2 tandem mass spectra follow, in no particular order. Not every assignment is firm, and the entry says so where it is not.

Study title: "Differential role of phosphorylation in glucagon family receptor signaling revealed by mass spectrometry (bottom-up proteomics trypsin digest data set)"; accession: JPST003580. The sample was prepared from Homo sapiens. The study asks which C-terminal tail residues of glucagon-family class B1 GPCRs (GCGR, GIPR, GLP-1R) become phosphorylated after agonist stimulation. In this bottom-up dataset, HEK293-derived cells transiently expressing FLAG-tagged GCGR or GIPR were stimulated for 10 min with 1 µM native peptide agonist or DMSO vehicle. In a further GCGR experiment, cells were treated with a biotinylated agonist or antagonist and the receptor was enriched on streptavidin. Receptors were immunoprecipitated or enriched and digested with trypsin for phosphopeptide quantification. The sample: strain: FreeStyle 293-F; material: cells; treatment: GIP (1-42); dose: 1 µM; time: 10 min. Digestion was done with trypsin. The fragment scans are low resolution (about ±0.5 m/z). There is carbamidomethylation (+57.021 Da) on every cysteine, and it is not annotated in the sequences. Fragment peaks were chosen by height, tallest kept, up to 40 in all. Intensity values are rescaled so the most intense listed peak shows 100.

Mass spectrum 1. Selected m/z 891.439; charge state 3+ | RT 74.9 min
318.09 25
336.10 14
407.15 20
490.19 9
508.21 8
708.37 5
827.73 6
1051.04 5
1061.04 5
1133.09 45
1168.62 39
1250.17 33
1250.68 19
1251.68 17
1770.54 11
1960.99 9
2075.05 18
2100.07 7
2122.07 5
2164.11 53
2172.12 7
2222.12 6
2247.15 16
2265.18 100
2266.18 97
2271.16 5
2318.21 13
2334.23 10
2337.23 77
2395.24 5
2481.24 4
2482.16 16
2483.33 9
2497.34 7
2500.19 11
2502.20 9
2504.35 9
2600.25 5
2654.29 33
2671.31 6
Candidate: not identified

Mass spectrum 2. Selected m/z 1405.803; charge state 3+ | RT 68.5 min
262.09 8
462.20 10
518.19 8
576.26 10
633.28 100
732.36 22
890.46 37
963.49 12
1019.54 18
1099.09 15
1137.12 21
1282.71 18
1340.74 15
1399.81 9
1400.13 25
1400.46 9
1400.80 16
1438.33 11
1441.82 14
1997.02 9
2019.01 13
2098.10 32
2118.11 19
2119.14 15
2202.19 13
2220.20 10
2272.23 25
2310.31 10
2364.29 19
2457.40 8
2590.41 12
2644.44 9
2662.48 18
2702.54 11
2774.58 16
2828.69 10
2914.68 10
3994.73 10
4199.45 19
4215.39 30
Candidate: IIAGVDIVLLCVMNLIILVNLIHLFIFRKSNFIFDK isolated at M+1
How sure: 25%
Other possibilities: IIAGVDIVLLCVMNLIILVN(+0.98)LIHLFIFRKSNFIFDK 15%; IIAGVDIVLLCVMN(+0.98)LIILVNLIHLFIFRKSNFIFDK 15%
Ions assigned for the leading candidate:
262.09 8 y2
462.20 10 ?
518.19 8 ?
576.26 10 ?
633.28 100 ?
732.36 22 ?
890.46 37 ?
963.49 12 y15^2+
1019.54 18 y16^2+
1099.09 15 ?
1137.12 21 b21-H2O^2+ or b21-NH3^2+
1282.71 18 ?
1340.74 15 ?
1399.81 9 precursor-H2O^3+
1400.13 25 ?
1400.46 9 y23-H2O^2+
1400.80 16 ?
1438.33 11 ?
1441.82 14 ?
1997.02 9 ?
2019.01 13 ?
2098.10 32 ?
2118.11 19 ?
2119.14 15 ?
2202.19 13 ?
2220.20 10 ?
2272.23 25 b21-H2O
2310.31 10 ?
2364.29 19 y19
2457.40 8 ?
2590.41 12 y21
2644.44 9 ?
2662.48 18 ?
2702.54 11 ?
2774.58 16 ?
2828.69 10 ?
2914.68 10 ?
3994.73 10 ?
4199.45 19 ?
4215.39 30 ?